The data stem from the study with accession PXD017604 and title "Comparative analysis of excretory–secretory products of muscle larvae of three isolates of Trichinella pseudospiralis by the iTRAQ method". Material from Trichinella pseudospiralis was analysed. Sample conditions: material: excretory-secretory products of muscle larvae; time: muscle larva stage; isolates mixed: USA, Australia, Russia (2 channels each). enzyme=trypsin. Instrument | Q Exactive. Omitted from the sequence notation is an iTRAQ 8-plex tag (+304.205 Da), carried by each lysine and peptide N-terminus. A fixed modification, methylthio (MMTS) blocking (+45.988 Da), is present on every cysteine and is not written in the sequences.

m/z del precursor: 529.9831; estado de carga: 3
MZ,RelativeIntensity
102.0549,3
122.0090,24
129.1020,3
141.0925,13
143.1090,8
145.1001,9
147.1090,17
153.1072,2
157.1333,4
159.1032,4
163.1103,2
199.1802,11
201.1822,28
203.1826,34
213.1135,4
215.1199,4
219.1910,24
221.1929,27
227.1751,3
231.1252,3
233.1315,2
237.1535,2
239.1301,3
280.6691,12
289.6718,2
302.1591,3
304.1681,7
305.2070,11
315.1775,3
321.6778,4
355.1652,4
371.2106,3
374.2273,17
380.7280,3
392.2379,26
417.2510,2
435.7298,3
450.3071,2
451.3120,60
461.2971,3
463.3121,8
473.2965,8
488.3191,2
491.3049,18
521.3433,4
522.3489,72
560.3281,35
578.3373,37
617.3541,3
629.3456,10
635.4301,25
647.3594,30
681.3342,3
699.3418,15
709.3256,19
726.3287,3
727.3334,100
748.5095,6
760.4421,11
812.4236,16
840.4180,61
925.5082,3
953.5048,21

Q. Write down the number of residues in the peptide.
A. Residue count: 9.

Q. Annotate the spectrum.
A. 451.3120: y1 +K | 522.3489: y2 +A | 635.4301: y3 +L | 748.5095: y4 +L | 392.2379: b1 +S | 491.3049: b2 +V | 578.3373: b3 +S | 727.3334: b4 +C | 840.4180: b5 +I | 953.5048: b6 +L | 473.2965: b2-H2O | 560.3281: b3-H2O | 709.3256: b4-H2O | 463.3121: a2 | 699.3418: a4 | 812.4236: a5 | 925.5082: a6 | 305.2070: whole tag

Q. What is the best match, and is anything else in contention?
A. SVSCILLAK
P(correct): 99%
Close rivals: n/a

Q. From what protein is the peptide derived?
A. Nudix hydrolase 6 (T4A_12454, A0A0V1ED69), residues 183 to 191 (other genes whose proteins hold it: 7).

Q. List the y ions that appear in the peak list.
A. y1, y2, y3 and y4.

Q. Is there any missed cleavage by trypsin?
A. Missed sites: 0.

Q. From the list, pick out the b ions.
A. b1, b2, b3, b4, b5 and b6.